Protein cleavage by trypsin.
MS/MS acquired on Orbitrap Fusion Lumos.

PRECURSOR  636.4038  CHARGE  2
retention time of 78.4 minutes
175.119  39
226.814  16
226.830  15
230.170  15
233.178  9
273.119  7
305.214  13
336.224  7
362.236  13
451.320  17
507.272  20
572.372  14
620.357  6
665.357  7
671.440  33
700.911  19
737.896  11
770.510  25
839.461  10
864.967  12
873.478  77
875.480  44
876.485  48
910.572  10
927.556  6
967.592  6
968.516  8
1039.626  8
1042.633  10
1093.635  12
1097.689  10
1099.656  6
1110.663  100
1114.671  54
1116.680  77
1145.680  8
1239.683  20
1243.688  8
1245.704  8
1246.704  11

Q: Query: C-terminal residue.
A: Residue: arginine (R).

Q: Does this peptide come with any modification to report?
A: Yes. Reportable: a TMTpro tag on the N-terminus.

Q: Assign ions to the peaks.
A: 175.119 = y1 +R | 910.572 = y8 | 362.236 = b1 +[TMTpro]-G | 572.372 = b3 +PL | 671.440 = b4 +V | 770.510 = b5 +V | 1097.689 = b8 +LVD | 273.119 = y2-17 | 305.214 = whole tag

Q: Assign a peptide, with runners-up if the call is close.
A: [TMTpro]-GPLVVLVDR (0.99)

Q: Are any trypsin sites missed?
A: No missed sites.

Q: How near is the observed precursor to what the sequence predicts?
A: Computed m/z 636.4040, giving -0.2 ppm error.